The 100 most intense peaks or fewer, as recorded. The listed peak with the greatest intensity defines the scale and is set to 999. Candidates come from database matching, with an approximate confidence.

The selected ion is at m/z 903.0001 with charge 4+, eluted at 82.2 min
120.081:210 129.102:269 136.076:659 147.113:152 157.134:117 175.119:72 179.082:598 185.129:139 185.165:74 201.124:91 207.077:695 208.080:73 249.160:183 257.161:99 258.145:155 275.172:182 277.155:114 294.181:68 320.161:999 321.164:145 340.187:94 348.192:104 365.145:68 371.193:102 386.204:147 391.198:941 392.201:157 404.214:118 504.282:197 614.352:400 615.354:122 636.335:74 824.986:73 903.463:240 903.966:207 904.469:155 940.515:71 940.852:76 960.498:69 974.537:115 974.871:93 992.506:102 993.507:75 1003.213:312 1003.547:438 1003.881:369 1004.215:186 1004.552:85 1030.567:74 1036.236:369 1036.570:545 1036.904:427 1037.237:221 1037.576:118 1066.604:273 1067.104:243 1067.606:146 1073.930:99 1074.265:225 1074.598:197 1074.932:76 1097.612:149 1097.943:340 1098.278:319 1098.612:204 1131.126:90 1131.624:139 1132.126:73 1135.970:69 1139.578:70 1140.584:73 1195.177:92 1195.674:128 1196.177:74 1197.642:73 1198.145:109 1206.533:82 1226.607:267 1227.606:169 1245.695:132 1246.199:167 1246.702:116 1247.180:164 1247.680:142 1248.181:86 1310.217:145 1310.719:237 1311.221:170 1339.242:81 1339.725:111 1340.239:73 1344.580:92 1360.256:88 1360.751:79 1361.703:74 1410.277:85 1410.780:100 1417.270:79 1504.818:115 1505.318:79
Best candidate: [Acetyl]-YIAIVSTTVETKEPEKEIRPALELLEPIEQK
Conf.: very high
PTMs: acetylation on the N-terminus | Error: +3.1 ppm | Source protein: Rab GDP dissociation inhibitor beta (GDI2, P50395) | Location: 349-379 | Precursor neutral mass: 3607.971 Da | Order not shown by the fragments: Y1-I2, S6-T7, T8-V9, P14-E17, I18-E26, P27-I28
Interpreted peaks: 129.10 = y_1-H2O, 136.08 = immonium Y, 147.11 = y_1, 257.16 = y_2-H2O, 258.15 = y_2-NH3, 275.17 = y_2, 340.19 = internal-LEP, 371.19 = internal-IEQ, 386.20 = y_3-H2O, 404.21 = y_3, 614.35 = y_5, 615.35 = y_5+i, 824.99 = y_14^2, 940.52 = y_24^3, 940.85 = y_24^3+i, 1003.21 = y_26^3, 1003.55 = y_26^3+i, 1003.88 = y_26^3+2i, 1004.22 = y_26^3+3i, 1036.24 = y_27^3, 1036.57 = y_27^3+i, 1036.90 = y_27^3+2i, 1037.24 = y_27^3+3i, 1066.60 = y_18^2, 1067.10 = y_18^2+i, 1067.61 = y_18^2+2i, 1073.93 = y_28^3, 1074.27 = y_28^3+i, 1074.60 = y_28^3+2i, 1074.93 = y_28^3+3i, 1097.61 = y_29^3, 1097.94 = y_29^3+i, 1098.28 = y_29^3+2i, 1098.61 = y_29^3+3i, 1131.13 = y_19^2, 1131.62 = y_19^2+i, 1132.13 = y_19^2+2i, 1195.18 = y_20^2, 1195.67 = y_20^2+i, 1196.18 = y_20^2+2i, 1245.70 = y_21^2, 1246.20 = y_21^2+i, 1246.70 = y_21^2+2i, 1247.18 = b_22-H2O^2, 1247.68 = b_22-H2O^2+i, 1248.18 = b_22-H2O^2+2i, 1310.22 = y_22^2, 1310.72 = y_22^2+i, 1311.22 = y_22^2+2i, 1410.28 = y_24^2, 1410.78 = y_24^2+i

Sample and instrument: The biological material was derived from Homo sapiens. Sample conditions: clinical group: histologically normal; time: adult; material: natural killer cells; extract: basic reversed-phase peptide fractionation; method: basic reversed-phase fractionation, LTQ Orbitrap Elite; fraction: 16. The protease here was trypsin. Fragmented by HCD.